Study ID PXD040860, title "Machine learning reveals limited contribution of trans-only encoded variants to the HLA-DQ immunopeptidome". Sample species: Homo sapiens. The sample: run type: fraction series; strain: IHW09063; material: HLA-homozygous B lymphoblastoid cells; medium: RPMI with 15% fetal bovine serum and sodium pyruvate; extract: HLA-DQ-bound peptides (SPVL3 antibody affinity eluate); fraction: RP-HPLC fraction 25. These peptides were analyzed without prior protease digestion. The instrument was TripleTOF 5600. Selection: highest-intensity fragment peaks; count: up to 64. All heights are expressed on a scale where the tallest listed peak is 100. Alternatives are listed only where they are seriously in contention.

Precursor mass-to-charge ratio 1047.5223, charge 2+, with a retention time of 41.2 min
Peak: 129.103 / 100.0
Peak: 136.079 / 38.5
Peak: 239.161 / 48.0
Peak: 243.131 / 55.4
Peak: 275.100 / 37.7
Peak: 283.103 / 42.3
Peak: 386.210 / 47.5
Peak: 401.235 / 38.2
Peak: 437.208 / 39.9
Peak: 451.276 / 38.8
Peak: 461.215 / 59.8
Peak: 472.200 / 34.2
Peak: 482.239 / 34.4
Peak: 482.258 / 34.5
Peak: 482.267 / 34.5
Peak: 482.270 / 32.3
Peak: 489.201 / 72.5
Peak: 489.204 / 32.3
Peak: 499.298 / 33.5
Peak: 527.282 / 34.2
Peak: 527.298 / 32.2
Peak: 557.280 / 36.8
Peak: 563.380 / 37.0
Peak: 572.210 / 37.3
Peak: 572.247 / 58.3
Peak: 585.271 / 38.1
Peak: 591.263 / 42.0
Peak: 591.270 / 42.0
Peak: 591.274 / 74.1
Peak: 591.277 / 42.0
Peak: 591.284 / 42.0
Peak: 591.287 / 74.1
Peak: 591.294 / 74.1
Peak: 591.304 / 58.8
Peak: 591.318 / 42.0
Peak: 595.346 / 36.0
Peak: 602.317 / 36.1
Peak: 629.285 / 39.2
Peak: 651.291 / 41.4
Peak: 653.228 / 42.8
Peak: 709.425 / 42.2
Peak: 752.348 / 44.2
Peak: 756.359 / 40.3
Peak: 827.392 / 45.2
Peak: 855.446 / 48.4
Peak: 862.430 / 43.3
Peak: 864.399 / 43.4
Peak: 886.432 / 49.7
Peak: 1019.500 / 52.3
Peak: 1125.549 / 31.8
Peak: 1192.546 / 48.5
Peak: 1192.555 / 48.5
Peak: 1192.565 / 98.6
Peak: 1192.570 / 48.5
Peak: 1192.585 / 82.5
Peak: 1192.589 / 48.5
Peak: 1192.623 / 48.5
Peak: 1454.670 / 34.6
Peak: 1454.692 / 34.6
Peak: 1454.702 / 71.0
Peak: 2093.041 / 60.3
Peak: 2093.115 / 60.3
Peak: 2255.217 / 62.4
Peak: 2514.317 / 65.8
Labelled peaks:
- 591.284: y5
- 1192.565: y10
- 1454.670: y12
- 243.131: b2
- 527.282: b5
Peptide call: IEGNLIFDPNNYLPKESM
How sure: 0.90
Modified residues: none; Chemical formula: C94H144N22O30S; Precursor error: +7.7 ppm; Intensity explained: 9%; Cleavages seen: 5 of 17; Protein: Apolipoprotein B-100 (APOB, P04114); Protein positions: 655-672; Species: Homo sapiens; Precursor neutral mass: 2093.030 Da